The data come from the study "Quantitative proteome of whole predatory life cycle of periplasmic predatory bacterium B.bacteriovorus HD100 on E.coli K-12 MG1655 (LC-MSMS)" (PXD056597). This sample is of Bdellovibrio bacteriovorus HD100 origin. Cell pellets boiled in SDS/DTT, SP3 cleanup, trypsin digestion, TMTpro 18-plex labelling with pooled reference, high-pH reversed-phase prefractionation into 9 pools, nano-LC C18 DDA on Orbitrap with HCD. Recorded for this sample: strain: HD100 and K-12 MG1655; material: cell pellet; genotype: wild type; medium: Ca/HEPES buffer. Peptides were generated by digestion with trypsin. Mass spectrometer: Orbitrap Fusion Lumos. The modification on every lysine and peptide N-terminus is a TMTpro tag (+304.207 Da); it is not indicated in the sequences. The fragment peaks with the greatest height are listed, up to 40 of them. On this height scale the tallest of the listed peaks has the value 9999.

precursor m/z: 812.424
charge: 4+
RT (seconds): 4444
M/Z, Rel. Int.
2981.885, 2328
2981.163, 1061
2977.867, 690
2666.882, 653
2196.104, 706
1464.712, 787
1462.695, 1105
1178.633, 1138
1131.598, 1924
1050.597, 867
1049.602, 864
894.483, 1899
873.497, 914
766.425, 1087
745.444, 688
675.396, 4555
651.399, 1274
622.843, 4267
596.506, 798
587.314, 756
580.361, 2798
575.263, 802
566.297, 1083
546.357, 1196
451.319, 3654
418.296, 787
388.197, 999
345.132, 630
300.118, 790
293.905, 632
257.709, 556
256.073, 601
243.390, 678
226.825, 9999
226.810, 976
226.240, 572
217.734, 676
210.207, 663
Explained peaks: {"451.319": "y1 +K", "580.361": "y2 +E", "651.399": "y3 +A", "766.425": "y4 +D", "894.483": "y5 +Q", "1178.633": "y8 +GQV", "418.296": "b1 +L", "546.357": "b2 +Q", "675.396": "b3 +E", "873.497": "b5 +PT", "1131.598": "b8 +SGN"}
Shortlist:
1. LQEPTSGNIYFSGQEIGQVQDAEK 90%
Chemical formula: C130[13C]14H226N32[15N]4O48 | Share of listed intensity explained: 38% | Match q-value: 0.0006 | Source protein: Phosphonates import ATP-binding protein PhnC (phnC, Q6MIP7) | Protein positions: 57-80 | Species: Bdellovibrio bacteriovorus | Order not fixed by the main ion series: P4-T5, S6-N8, I9-I16, G17-V19